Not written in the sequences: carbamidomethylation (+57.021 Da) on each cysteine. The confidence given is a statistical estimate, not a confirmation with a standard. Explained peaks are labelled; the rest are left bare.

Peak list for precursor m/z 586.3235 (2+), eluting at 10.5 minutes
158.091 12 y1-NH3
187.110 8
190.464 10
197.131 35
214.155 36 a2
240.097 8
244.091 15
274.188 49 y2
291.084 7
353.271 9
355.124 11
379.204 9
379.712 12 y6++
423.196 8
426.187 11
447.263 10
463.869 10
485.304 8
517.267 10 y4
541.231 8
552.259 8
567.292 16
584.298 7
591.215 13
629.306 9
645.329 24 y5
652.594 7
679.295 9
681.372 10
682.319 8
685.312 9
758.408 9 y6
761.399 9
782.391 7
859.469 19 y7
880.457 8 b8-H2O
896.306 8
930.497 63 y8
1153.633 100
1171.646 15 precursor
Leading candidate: QLATLQQDVR
Certainty: firm
Close rivals: nothing close
Modifications: none; Formula: C49H86N16O17; Matched intensity: 40%; Cleavages seen: 6 of 9; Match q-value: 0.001; Species: Halobacterium salinarum; Neutral mass: 1170.632 Da

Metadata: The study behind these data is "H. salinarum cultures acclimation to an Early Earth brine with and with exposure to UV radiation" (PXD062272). In terms of species, the sample is from Halobacterium salinarum NRC-1. Experimental condition: strain: NRC-1; material: cell envelope extract; extract: cell envelope proteins, tryptic digest. Protease used: trypsin. For these measurements the instrument was maXis.